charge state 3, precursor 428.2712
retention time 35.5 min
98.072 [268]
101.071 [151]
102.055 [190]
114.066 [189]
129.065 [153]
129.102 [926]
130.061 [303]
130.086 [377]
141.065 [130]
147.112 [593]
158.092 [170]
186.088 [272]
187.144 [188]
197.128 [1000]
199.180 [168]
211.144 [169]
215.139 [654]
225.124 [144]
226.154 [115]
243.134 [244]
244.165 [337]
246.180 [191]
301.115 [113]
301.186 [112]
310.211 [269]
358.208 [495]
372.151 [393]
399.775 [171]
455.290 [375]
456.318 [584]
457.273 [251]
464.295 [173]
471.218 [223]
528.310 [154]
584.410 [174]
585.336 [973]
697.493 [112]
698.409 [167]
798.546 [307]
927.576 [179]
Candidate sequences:
1. ELIETLKPLVK | 0.99
Protein match: Triosephosphate isomerase (tpiA, E6MEK9)
Location: 22-32
Species: Pseudoramibacter alactolyticus
Neutral mass: 1281.792 Da
Identified fragments:
  147.11 y1
  246.18 y2
  456.32 y4
  584.41 y5
  697.49 y6
  798.55 y7
  399.78 y7^2
  927.58 y8
  464.30 y8^2
  243.13 b2
  129.10 y1-18
  130.09 y1-17
  455.29 y8-18^2
  225.12 b2-18
  102.06 a1
  215.14 a2
  310.21 int(PLV)

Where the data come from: The study's record names Anaerostipes caccae and Pseudoramibacter alactolyticus. Digestion: trypsin. MS/MS on Q Exactive, fragmentation by HCD.